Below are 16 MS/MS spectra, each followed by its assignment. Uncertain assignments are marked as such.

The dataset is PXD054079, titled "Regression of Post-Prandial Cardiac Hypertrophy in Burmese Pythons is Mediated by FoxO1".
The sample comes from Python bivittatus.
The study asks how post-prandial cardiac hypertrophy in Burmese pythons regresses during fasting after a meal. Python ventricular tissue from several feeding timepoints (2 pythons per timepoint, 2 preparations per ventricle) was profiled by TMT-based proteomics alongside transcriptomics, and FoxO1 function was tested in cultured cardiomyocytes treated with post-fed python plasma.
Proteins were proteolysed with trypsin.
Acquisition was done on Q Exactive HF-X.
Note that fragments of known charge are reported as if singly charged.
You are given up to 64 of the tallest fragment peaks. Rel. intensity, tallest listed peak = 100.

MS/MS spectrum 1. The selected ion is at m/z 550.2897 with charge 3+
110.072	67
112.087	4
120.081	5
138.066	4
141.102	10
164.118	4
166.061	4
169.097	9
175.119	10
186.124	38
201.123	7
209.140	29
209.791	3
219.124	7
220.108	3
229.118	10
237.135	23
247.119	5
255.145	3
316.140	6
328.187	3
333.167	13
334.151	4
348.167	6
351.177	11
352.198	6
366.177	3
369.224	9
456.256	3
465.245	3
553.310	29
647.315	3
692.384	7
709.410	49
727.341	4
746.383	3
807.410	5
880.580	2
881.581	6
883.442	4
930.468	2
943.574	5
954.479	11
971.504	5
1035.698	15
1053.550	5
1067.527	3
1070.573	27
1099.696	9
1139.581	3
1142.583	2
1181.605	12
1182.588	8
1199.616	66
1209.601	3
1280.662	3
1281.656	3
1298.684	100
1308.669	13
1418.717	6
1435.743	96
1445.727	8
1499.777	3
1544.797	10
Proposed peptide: NVHVEVFDRPSPPR, very strong
Theoretical neutral mass: 1647.8481 Da | Precursor error: -0.5 ppm
Labelled peaks:
110.072	H immonium
112.087	R-NH3 immonium
120.081	F immonium
175.119	y1+
186.124	a2+
201.123	internal VE-CO
209.140	internal VH-CO
229.118	internal VE
237.135	internal VH
255.145	y2-NH3+
328.187	internal VEV
333.167	b3-H2O+
334.151	b3-NH3+
348.167	internal HVE-H2O
351.177	b3+
352.198	y3-NH3+
366.177	internal HVE
369.224	y3+
456.256	y4+
465.245	internal VHVE
553.310	y5+
692.384	y6-NH3+
709.410	y6+
807.410	b7-H2O+
954.479	y8-NH3+
971.504	y8+
1053.550	y9-NH3+
1070.573	y9+
1181.605	y10-H2O+
1182.588	y10-NH3+
1199.616	y10+
1281.656	y11-NH3+
1298.684	y11+
1418.717	y12-NH3+
1435.743	y12+

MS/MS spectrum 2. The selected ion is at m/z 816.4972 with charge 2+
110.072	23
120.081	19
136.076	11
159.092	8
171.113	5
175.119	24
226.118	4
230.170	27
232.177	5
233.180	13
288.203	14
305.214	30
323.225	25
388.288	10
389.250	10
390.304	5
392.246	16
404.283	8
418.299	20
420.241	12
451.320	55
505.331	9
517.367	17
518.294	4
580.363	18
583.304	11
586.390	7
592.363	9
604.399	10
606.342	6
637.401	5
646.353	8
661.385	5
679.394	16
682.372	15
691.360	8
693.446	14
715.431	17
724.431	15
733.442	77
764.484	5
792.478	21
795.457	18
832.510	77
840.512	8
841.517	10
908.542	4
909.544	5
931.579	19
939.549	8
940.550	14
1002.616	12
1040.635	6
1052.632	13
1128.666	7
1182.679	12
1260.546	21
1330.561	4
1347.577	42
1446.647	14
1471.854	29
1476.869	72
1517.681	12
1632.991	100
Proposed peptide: [+304.2071]-SLSSIFLEK[+304.2071], very strong
Theoretical neutral mass: 1630.9791 Da | Precursor error: +0.5 ppm
Labelled peaks:
120.081	F immonium
305.214	tag ion
392.246	b1+
451.320	y1+
505.331	b2+
580.363	y2+
592.363	b3+
661.385	b4-H2O+
679.394	b4+
693.446	y3+
764.484	a5+
792.478	b5+
840.512	y4+
939.549	b6+
1040.635	y6+
1052.632	b7+

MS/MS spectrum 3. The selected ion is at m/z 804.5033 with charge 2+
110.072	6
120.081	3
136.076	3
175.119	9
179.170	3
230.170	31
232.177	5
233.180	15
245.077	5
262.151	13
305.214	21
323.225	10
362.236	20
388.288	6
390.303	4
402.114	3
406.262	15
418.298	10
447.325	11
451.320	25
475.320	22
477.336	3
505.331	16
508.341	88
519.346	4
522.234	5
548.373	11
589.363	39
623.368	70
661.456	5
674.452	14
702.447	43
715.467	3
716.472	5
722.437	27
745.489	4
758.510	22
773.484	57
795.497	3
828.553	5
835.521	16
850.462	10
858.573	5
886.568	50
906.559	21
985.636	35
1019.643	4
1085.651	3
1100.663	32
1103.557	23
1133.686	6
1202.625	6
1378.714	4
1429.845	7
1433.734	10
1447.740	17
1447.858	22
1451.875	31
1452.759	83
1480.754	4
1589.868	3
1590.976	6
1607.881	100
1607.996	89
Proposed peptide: [+304.2071]-GINIALVN[+0.9840]GK[+304.2071], very strong
Theoretical neutral mass: 1606.9903 Da | Precursor error: +1.1 ppm
Labelled peaks:
305.214	tag ion
362.236	b1+
447.325	a2+
451.320	y1+
475.320	b2+
508.341	y2+
589.363	b3+
623.368	y3+
674.452	a4+
702.447	b4+
722.437	y4+
745.489	a5+
773.484	b5+
795.497	precursor-H2O++
835.521	y5+
858.573	a6+
886.568	b6+
906.559	y6+
985.636	b7+
1019.643	y7+
1100.663	b8+
1133.686	y8+
1607.996	precursor+

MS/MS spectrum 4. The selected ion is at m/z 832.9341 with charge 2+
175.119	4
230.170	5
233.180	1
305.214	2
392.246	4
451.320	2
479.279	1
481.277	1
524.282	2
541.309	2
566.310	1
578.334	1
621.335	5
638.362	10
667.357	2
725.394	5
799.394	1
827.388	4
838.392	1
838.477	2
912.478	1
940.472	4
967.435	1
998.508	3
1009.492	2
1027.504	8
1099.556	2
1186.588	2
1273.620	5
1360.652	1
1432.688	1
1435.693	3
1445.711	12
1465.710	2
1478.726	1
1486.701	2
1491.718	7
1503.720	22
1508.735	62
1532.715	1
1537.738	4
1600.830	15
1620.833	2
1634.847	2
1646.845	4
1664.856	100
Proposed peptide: [+304.2071]-SSSTC[+57.0215]ISPPPATR, very strong
Theoretical neutral mass: 1663.8524 Da | Precursor error: +0.7 ppm
Labelled peaks:
175.119	y1+
305.214	tag ion
392.246	b1+
479.279	b2+
524.282	y5-NH3+
541.309	y5+
566.310	b3+
621.335	y6-NH3+
638.362	y6+
667.357	b4+
725.394	y7+
799.394	a5+
827.388	b5+
838.477	y8+
912.478	a6+
940.472	b6+
998.508	y9+
1009.492	b7-H2O+
1027.504	b7+
1099.556	y10+
1186.588	y11+
1273.620	y12+
1664.856	precursor+

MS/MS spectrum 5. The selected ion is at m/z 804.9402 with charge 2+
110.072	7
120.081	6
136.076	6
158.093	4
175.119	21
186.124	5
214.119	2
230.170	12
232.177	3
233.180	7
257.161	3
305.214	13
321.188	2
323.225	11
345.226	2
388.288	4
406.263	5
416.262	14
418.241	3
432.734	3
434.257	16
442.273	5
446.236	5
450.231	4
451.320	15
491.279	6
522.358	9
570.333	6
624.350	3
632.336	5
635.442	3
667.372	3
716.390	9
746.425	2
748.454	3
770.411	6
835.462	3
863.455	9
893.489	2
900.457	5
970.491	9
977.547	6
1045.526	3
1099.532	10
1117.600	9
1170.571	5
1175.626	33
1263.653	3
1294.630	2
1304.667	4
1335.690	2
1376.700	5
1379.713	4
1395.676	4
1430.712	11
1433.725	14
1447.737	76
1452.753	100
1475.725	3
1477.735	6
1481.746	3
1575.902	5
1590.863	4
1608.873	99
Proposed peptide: [+304.2071]-EGPQFISEAAVR at M+1, very strong
Theoretical neutral mass: 1606.8640 Da
Labelled peaks:
120.081	F immonium
158.093	y1-NH3+
175.119	y1+
257.161	y2-NH3+
305.214	tag ion
345.226	y3+
406.263	a1+
416.262	y4+
434.257	b1+
491.279	b2+
632.336	y6+
716.390	b4+
835.462	a5+
863.455	b5+
1117.600	y10+
1263.653	b9+

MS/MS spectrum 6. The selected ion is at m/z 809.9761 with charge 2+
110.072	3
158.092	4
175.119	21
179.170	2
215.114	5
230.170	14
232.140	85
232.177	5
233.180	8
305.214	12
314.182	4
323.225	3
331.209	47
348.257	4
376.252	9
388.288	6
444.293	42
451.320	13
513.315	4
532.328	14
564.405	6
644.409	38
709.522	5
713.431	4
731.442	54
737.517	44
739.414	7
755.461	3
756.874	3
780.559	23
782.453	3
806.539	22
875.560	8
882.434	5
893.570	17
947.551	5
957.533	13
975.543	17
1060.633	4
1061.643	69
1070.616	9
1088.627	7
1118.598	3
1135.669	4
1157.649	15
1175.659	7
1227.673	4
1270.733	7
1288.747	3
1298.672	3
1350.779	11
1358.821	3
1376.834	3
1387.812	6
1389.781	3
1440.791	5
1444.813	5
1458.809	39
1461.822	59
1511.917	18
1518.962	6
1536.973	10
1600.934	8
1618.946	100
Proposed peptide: [+304.2071]-K[+304.2071]C[+47.9847]SLSLVGR, strong
Theoretical neutral mass: 1617.9369 Da | Precursor error: +0.4 ppm
Labelled peaks:
158.092	y1-NH3+
175.119	y1+
215.114	y2-NH3+
232.140	y2+
305.214	tag ion
314.182	y3-NH3+
331.209	y3+
444.293	y4+
513.315	y5-H2O+
644.409	y6+
709.522	a1+
713.431	y7-H2O+
731.442	y7+
737.517	b1+
882.434	y8+
947.551	a3+
957.533	b3-H2O+
975.543	b3+
1060.633	a4+
1070.616	b4-H2O+
1088.627	b4+
1157.649	b5-H2O+
1175.659	b5+
1270.733	b6-H2O+
1288.747	b6+
1387.812	b7+
1618.946	precursor+

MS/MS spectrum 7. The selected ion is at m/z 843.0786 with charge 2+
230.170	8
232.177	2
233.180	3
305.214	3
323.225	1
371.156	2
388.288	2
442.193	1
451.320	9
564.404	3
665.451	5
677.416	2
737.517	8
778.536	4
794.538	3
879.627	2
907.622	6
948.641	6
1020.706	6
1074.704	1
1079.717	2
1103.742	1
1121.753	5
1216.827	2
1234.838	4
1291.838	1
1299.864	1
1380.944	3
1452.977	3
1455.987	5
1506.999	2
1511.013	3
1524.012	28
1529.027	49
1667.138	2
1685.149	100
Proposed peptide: [+304.2071]-K[+304.2071]GIITLK[+304.2071], weak; or [+304.2071]-K[+304.2071]GILTLK[+304.2071], weak
Mass alone cannot separate the I and L versions.
Labelled peaks under the best match:
305.214	tag ion
451.320	y1+
564.404	y2+
665.451	y3+
737.517	b1+
778.536	y4+
794.538	b2+
879.627	a3+
907.622	b3+
948.641	y6+
1020.706	b4+
1103.742	b5-H2O+
1121.753	b5+
1216.827	b6-H2O+
1234.838	b6+
1685.149	precursor+

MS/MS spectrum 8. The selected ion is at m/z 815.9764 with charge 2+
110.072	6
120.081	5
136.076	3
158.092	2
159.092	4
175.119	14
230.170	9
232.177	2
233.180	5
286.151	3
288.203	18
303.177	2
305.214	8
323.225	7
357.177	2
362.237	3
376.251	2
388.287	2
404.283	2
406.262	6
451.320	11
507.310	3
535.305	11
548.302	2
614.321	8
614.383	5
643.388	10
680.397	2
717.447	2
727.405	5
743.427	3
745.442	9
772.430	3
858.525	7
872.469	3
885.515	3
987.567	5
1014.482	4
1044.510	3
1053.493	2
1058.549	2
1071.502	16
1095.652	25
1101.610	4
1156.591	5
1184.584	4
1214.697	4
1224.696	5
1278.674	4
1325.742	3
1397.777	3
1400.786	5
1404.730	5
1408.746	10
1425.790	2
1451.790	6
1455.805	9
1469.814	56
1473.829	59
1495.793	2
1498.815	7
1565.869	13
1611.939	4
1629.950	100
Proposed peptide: [+304.2071]-TEPIIENLIQR at M+1, very strong
Theoretical neutral mass: 1628.9422 Da
Labelled peaks:
158.092	y1-NH3+
175.119	y1+
286.151	y2-NH3+
303.177	y2+
305.214	tag ion
357.177	internal IEN
406.262	b1+
507.310	a2+
535.305	b2+
643.388	y5+
680.397	internal PIIENL
717.447	a4+
745.442	b4+
772.430	y6+
858.525	b5+
885.515	y7+
987.567	b6+
1095.652	y9+
1101.610	b7+
1214.697	b8+
1224.696	y10+
1629.950	precursor+

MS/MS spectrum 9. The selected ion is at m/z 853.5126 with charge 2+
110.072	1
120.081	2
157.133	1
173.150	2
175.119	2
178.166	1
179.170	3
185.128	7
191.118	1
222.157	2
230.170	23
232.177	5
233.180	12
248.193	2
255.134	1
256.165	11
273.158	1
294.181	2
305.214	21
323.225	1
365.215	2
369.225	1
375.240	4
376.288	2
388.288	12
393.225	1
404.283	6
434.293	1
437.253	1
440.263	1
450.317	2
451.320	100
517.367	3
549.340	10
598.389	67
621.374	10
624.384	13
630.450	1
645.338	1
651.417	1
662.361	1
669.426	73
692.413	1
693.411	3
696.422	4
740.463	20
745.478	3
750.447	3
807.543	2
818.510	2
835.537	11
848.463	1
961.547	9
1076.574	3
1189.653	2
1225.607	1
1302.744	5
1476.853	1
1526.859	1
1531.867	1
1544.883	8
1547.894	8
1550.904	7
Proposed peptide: [+304.2071]-VLIDISVGPVSFR, strong
Theoretical neutral mass: 1705.0099 Da | Precursor error: +0.4 ppm
Labelled peaks:
120.081	F immonium
175.119	y1+
305.214	tag ion
376.288	a1+
404.283	b1+
517.367	b2+
630.450	b3+
645.338	y6-NH3+
662.361	y6+
745.478	b4+
848.463	y8+
961.547	y9+
1076.574	y10+
1189.653	y11+
1302.744	y12+

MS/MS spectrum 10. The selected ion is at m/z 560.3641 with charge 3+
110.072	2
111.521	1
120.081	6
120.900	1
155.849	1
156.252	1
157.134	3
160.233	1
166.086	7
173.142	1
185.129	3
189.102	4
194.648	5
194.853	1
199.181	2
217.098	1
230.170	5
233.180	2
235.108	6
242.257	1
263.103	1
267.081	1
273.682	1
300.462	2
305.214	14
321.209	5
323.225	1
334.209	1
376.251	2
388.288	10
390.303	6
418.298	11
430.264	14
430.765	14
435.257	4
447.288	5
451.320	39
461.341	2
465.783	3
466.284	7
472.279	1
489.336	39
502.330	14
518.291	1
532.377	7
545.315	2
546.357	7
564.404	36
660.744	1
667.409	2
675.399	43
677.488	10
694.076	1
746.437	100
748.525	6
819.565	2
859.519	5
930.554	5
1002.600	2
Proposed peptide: [+304.2071]-AAVEALAALLK[+304.2071] at M+1, very strong
Theoretical neutral mass: 1677.0686 Da
Labelled peaks:
157.134	internal AL-CO
185.129	internal AL
305.214	tag ion
376.251	b1+
447.288	b2+
451.320	y1+
546.357	b3+
564.404	y2+
675.399	b4+
677.488	y3+
746.437	b5+
748.525	y4+
819.565	y5+
859.519	b6+
930.554	b7+

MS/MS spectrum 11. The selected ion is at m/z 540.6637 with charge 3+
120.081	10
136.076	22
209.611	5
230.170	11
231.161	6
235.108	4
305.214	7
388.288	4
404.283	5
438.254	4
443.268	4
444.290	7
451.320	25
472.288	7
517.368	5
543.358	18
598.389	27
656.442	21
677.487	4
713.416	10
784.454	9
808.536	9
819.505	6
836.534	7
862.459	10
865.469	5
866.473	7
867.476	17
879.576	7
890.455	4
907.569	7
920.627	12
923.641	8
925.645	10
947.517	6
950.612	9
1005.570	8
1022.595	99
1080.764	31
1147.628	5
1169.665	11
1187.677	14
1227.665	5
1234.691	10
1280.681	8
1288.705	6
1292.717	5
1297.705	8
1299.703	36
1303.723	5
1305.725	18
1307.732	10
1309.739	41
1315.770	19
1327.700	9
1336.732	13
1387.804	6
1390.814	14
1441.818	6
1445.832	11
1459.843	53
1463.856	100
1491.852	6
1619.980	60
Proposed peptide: [+304.2071]-RVIYADFK[+304.2071], very strong
Theoretical neutral mass: 1618.9692 Da | Precursor error: +0.0 ppm
Labelled peaks:
120.081	F immonium
136.076	Y immonium
231.161	b1++
305.214	tag ion
451.320	y1+
543.358	b2-NH3+
598.389	y2+
656.442	b3-NH3+
713.416	y3+
784.454	y4+
808.536	a4+
819.505	b4-NH3+
836.534	b4+
879.576	a5+
907.569	b5+
947.517	y5+
1005.570	b6-NH3+
1022.595	b6+
1169.665	b7+
1619.980	precursor+

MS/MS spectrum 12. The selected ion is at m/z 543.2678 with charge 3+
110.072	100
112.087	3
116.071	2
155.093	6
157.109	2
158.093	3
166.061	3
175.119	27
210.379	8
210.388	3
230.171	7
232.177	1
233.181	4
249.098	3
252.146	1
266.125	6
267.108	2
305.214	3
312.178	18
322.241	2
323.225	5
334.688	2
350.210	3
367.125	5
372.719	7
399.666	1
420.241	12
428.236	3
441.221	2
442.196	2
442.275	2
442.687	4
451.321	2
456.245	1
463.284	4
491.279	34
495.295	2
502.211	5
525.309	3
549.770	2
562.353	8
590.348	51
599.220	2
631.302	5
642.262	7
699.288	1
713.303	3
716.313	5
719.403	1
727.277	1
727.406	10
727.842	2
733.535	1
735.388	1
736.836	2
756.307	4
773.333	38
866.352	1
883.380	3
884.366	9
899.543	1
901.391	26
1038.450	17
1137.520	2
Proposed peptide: [+304.2071]-DAVHQGGW[+31.9898]EHR, strong
Theoretical neutral mass: 1626.7824 Da | Precursor error: -0.5 ppm
Labelled peaks:
110.072	H immonium
112.087	R-NH3 immonium
157.109	y1-H2O+
158.093	y1-NH3+
175.119	y1+
249.098	internal EH-H2O
266.125	internal HQ
267.108	internal EH
305.214	tag ion
312.178	y2+
420.241	b1+
428.236	b5++
441.221	y3+
442.196	y7-H2O++
442.687	y7-NH3++
463.284	a2+
491.279	b2+
562.353	a3+
590.348	b3+
642.262	y4-NH3+
699.288	y5-NH3+
716.313	y5+
727.406	b4+
756.307	y6-NH3+
773.333	y6+
883.380	y7-H2O+
884.366	y7-NH3+
901.391	y7+
1038.450	y8+
1137.520	y9+

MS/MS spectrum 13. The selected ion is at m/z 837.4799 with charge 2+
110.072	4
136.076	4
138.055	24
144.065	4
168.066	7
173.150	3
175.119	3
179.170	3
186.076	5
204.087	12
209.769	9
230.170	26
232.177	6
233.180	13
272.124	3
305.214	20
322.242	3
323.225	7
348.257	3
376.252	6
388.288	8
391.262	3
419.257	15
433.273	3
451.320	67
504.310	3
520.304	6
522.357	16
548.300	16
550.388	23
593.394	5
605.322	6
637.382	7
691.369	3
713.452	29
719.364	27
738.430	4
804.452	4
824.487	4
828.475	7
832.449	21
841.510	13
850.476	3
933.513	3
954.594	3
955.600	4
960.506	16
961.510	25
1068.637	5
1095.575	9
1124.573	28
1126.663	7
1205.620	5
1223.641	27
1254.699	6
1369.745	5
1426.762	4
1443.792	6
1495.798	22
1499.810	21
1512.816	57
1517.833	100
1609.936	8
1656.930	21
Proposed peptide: [+304.2071]-NEGNLQYVK[+304.2071] at M+1, very strong
Theoretical neutral mass: 1671.9441 Da
Labelled peaks:
136.076	Y immonium
305.214	tag ion
391.262	a1+
419.257	b1+
451.320	y1+
520.304	a2+
548.300	b2+
550.388	y2+
605.322	b3+
691.369	a4+
713.452	y3+
719.364	b4+
804.452	a5+
824.487	y4-NH3+
832.449	b5+
841.510	y4+
954.594	y5+
955.600	y5+ isotope
960.506	b6+
961.510	b6+ isotope
1068.637	y6+
1205.620	b8-NH3+
1254.699	y8+

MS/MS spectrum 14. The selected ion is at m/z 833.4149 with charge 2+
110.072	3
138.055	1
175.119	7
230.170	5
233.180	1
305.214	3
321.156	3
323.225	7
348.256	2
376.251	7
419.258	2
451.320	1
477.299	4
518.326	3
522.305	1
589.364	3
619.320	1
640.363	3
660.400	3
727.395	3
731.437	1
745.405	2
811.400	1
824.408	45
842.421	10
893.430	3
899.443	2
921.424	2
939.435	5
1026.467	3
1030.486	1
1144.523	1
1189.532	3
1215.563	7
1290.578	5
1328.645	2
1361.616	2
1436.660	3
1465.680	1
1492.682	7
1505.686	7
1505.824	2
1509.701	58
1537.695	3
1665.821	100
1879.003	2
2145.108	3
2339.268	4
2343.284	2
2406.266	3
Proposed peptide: [+304.2071]-ATYSN[+0.9840]GMNAIYR, very strong
Theoretical neutral mass: 1664.8153 Da | Precursor error: -0.0 ppm
Labelled peaks:
175.119	y1+
305.214	tag ion
321.156	y2-NH3+
348.256	a1+
376.251	b1+
477.299	b2+
522.305	y4+
619.320	y5-NH3+
640.363	b3+
727.395	b4+
824.408	y7+
842.421	b5+
899.443	b6+
939.435	y8+
1026.467	y9+
1030.486	b7+
1144.523	b8+
1189.532	y10+
1215.563	b9+
1290.578	y11+
1328.645	b10+
1665.821	precursor+

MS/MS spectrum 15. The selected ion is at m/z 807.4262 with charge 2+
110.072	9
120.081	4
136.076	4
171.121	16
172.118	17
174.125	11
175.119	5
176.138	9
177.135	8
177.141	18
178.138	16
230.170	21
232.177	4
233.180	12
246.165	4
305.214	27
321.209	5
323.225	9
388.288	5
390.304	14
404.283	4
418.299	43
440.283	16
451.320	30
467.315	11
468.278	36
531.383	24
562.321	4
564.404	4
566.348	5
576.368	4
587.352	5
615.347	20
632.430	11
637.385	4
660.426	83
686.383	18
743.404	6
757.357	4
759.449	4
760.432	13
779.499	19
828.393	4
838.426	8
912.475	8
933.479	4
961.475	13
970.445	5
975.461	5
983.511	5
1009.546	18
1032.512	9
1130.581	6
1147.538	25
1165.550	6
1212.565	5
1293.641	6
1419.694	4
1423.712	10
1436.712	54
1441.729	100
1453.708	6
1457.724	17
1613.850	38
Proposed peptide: [+304.2071]-YYAGW[+31.9898]ADK[+304.2071], weak
Labelled peaks:
136.076	Y immonium
305.214	tag ion
440.283	a1+
451.320	y1+
468.278	b1+
566.348	y2+
637.385	y3+
838.426	y4-NH3+
912.475	y5+
983.511	y6+
1613.850	precursor+

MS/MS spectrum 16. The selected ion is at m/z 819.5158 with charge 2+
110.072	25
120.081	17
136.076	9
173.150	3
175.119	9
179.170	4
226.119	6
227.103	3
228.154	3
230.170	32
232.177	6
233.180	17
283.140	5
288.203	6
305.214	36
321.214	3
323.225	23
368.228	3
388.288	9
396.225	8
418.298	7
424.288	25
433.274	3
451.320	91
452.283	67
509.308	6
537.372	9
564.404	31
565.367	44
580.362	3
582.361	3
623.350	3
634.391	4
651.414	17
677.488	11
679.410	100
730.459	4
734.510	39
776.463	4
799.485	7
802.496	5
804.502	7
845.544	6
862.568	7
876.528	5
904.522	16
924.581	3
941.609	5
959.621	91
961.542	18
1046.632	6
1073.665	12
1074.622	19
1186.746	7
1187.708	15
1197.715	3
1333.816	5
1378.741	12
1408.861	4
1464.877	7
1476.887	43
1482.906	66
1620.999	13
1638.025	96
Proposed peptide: [+304.2071]-FLNPQGLIK[+304.2071], very strong
Theoretical neutral mass: 1637.0162 Da | Precursor error: +0.5 ppm
Labelled peaks:
120.081	F immonium
226.119	internal PQ
283.140	internal PQG
305.214	tag ion
396.225	internal PQGL
424.288	a1+
451.320	y1+
452.283	b1+
509.308	internal PQGLI
537.372	a2+
564.404	y2+
565.367	b2+
651.414	a3+
677.488	y3+
679.410	b3+
734.510	y4+
776.463	b4+
845.544	y5-NH3+
862.568	y5+
876.528	a5+
904.522	b5+
959.621	y6+
961.542	b6+
1046.632	a7+
1073.665	y7+
1074.622	b7+
1186.746	y8+
1187.708	b8+
1638.025	precursor+